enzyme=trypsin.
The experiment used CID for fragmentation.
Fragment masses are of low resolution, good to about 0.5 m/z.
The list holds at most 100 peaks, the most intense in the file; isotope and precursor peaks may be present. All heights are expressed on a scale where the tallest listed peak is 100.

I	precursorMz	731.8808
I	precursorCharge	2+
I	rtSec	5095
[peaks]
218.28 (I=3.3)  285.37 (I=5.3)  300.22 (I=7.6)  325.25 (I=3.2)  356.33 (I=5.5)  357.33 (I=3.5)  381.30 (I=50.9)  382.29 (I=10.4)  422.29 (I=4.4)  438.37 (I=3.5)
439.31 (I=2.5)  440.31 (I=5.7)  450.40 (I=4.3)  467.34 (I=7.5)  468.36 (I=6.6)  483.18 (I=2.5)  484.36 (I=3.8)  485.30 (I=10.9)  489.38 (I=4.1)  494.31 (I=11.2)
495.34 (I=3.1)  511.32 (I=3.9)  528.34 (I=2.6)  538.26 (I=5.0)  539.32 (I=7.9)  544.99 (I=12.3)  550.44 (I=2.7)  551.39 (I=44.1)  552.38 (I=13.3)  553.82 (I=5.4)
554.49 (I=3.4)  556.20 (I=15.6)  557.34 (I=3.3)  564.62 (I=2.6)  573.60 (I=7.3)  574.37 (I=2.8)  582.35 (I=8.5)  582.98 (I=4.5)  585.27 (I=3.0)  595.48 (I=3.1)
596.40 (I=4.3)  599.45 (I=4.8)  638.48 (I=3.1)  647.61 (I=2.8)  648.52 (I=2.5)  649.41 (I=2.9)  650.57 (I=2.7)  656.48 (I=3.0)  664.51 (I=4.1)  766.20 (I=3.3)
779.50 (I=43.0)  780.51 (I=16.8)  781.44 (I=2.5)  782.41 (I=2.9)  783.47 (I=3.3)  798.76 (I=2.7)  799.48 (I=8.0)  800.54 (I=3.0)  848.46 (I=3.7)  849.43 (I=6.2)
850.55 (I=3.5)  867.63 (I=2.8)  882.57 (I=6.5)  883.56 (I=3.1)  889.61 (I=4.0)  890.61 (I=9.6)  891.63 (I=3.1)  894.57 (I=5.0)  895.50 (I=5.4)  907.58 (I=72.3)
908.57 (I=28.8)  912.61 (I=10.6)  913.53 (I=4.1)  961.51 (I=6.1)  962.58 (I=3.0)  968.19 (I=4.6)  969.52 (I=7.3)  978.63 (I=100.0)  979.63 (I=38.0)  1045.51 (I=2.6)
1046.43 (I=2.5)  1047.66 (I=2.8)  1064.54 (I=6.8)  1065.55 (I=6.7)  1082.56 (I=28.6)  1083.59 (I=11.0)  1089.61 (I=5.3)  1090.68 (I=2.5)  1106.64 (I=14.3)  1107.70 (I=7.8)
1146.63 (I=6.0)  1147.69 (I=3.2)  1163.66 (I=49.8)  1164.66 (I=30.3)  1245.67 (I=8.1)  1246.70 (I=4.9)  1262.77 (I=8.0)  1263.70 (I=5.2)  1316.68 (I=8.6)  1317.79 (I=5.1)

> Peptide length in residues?
It contains 14 residues.

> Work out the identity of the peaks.
978.63 y9 | 907.58 y8 | 381.30 y3 | 1163.66 y11 | 551.39 y5 | 779.50 y7 | 979.63 y9 13C | 1164.66 y11 13C | 908.57 y8 13C | 1082.56 b11 | 780.51 y7 13C | 556.20 b6 | 1106.64 y10 | 552.38 y5 13C | 544.99 y10-H2O^2 | 494.31 y4 | 1083.59 b11 13C | 485.30 b5 | 912.61 b9 | 382.29 y3 13C | 890.61 y8-NH3 | 1316.68 b13 | 582.35 y11^2 | 1245.67 b12 | 1262.77 y12 | 799.48 b8 | 539.32 b6-NH3 | 1107.70 y10 13C | 300.22 b3 | 467.34 b5-H2O | 969.52 b10 | 1064.54 b11-H2O | 1146.63 y11-NH3 | 895.50 b9-NH3 | 1089.61 y10-NH3 | 1263.70 y12 13C | 1317.79 b13 13C | 538.26 b6-H2O | 894.57 b9-H2O | 1246.70 b12 13C | 664.51 y6 | 913.53 b9 13C | 889.61 y8-H2O | 557.34 b6 13C | 218.28 y2 | 1147.69 y11-NH3 13C | 495.34 y4 13C | 891.63 y8-NH3 13C | 800.54 b8 13C | 782.41 b8-NH3 | 528.34 a6 | 1090.68 y10-NH3 13C

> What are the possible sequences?
AEVGQAQDLGIYAK
Certainty: secure

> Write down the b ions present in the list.
b3, b5, b6, b8, b9, b10, b11, b12 and b13.

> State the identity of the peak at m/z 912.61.
Ion: b9. m/z: 912.61. Corresponds to the first 9 residues (AEVGQAQDL), charge 1+.

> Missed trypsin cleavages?
There are none.

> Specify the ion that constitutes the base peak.
m/z 978.63 corresponds to y9, i.e. the last 9 residues (AQDLGIYAK), charge 1+.